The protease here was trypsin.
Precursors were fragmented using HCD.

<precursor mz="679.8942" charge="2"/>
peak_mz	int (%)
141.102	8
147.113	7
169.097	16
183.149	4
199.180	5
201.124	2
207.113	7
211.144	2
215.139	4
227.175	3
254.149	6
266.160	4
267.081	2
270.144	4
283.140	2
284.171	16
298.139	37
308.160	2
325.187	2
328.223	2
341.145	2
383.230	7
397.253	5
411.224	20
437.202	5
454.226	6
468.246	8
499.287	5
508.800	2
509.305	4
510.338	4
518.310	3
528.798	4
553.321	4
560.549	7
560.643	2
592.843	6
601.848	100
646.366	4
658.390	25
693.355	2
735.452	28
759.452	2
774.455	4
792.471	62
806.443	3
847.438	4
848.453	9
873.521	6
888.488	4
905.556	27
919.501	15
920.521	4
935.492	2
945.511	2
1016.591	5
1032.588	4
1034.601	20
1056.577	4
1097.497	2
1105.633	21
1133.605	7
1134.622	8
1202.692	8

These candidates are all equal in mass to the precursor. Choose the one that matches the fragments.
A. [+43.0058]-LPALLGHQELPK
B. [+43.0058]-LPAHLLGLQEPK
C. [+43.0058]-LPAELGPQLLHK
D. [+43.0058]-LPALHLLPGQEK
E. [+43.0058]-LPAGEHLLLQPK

Answer: C

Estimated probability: 99%
Assigned peaks: 147.11 -> y1; 284.17 -> y2; 397.25 -> y3; 510.34 -> y4; 735.45 -> y6; 792.47 -> y7; 905.56 -> y8; 1034.60 -> y9; 1105.63 -> y10; 553.32 -> y10 2+; 1202.69 -> y11; 601.85 -> y11 2+; 254.15 -> b2; 325.19 -> b3; 454.23 -> b4; 266.16 -> y2-H2O; 1016.59 -> y9-H2O; 508.80 -> y9-H2O 2+; 592.84 -> y11-H2O 2+; 945.51 -> b9-NH3; 141.10 -> internal-PA-CO; 169.10 -> internal-PA; 199.18 -> internal-LL-CO; 227.18 -> internal-LL; 283.14 -> internal-GPQ; 298.14 -> internal-PAE; 411.22 -> internal-PAEL; 468.25 -> internal-PAELG